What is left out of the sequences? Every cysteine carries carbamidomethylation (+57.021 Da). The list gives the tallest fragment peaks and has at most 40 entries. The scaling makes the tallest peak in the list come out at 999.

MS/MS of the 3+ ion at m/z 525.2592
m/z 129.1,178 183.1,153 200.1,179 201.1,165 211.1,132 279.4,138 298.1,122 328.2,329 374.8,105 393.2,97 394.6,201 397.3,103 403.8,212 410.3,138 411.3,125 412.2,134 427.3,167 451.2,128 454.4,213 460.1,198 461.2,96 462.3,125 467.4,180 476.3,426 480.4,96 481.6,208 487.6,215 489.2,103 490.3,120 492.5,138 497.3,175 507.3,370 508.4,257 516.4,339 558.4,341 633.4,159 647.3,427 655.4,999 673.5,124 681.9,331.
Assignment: unidentified

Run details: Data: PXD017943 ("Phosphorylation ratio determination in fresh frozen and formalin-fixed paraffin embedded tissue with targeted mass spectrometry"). Organism: Homo sapiens. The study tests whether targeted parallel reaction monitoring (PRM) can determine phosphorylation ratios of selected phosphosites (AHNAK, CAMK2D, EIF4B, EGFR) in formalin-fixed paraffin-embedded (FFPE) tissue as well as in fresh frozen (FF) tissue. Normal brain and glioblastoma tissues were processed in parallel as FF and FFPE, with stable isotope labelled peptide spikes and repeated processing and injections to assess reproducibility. Recorded for this sample: material: fresh frozen brain tissue; clinical group: glioblastoma multiforme. Recorded on Orbitrap Fusion Lumos. Fragment tolerance: 0.5 m/z.